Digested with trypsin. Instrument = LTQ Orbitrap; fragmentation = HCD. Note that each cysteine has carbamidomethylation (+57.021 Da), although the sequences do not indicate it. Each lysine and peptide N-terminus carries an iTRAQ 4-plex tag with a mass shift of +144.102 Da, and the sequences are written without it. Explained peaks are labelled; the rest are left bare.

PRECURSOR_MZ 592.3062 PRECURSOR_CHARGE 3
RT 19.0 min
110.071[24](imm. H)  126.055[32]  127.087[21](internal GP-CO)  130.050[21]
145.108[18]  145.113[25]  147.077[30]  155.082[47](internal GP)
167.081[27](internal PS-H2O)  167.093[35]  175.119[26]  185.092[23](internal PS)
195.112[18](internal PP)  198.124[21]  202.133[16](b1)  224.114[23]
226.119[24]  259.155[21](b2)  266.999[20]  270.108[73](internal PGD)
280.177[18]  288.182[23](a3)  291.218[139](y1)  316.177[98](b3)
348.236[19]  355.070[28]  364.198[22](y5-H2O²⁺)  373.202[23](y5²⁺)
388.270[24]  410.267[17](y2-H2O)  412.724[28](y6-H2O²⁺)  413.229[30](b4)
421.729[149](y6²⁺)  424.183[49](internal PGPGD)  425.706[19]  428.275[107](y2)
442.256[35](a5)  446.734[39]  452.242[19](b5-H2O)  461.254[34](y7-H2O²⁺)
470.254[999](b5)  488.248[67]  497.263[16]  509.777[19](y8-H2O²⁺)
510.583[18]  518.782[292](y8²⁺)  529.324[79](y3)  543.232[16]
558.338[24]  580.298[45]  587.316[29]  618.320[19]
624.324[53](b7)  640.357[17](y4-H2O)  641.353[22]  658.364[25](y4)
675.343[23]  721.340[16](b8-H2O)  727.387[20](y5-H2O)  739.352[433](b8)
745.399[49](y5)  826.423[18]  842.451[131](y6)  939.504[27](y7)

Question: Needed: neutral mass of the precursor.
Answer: 1773.897 Da, which is the difference m/z − 1.00728 multiplied by 3.

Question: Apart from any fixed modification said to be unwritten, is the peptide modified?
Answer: None.

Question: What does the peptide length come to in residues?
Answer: Residues: 16.

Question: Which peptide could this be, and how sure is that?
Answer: GGGPGPGDPPPSETHK
Estimated confidence: high, 99%

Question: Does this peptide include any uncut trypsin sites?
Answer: No site was missed.

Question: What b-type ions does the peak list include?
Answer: b1, b2, b3, b4, b5, b7 and b8.